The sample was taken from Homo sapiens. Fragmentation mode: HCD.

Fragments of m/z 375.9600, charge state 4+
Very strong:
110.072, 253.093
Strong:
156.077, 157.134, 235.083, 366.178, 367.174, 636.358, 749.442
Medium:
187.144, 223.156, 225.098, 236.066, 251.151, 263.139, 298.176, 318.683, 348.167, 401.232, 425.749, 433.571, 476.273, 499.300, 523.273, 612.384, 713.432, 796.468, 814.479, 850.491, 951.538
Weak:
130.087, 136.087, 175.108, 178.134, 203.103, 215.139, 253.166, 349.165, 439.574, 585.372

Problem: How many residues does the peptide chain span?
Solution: 14 residues in total.

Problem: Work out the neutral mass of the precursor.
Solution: Neutral mass: 1499.811 Da; formula: (m/z − 1.00728) × 4.

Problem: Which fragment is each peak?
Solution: 156.08 is y1 +H, 367.17 is y4 +PGG, 523.27 is y5 +R, 636.36 is y6 +L, 318.68 is y6(2+), 749.44 is y7 +L, 850.49 is y8 +T, 425.75 is y8(2+), 951.54 is y9 +T, 476.27 is y9(2+), 401.23 is y11(3+) +HI, 439.57 is y12(3+) +D, 349.17 is y4-18, 157.13 is a2, 175.11 is internal-TT-28, 187.14 is internal-IT-28, 203.10 is internal-TT, 215.14 is internal-IT, 223.16 is internal-HI-28, 225.10 is internal-DH-28, 251.15 is internal-HI, 253.09 is internal-DH, 366.18 is internal-LDH, 110.07 is imm. H

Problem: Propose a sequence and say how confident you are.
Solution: ALDHITTLLRPGGH
Confidence: highly likely
Runners-up: none in contention